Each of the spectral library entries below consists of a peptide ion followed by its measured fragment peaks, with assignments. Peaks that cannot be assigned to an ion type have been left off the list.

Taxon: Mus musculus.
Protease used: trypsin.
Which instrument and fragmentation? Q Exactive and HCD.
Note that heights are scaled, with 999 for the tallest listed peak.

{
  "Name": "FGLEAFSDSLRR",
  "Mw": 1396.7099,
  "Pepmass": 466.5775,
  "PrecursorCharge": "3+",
  "peakList": [[120.081, 999, "Imm-F"], [143.118, 137, "int(GL-CO)"], [171.113, 82, "int(GL)"], [175.119, 126, "y1"], [177.102, 99, "a2"], [187.086, 68, "b2-H2O"], [201.087, 33, "int(EA)"], [201.122, 31, "int(SL)"], [205.097, 105, "b2"], [266.171, 101, "y4++"], [300.155, 40, "int(GLE)"], [316.150, 44, "int(DSL)"], [440.733, 72, "y7++"], [476.253, 202, "y8++"], [531.337, 49, "y4"], [532.264, 67, "y9-NH3++"], [540.773, 184, "y9++"], [597.316, 121, "y10++"], [616.815, 37, "y11-H2O++"], [625.828, 375, "y11++"], [716.366, 36, "y6-NH3"]]
}
ID confidence: 99%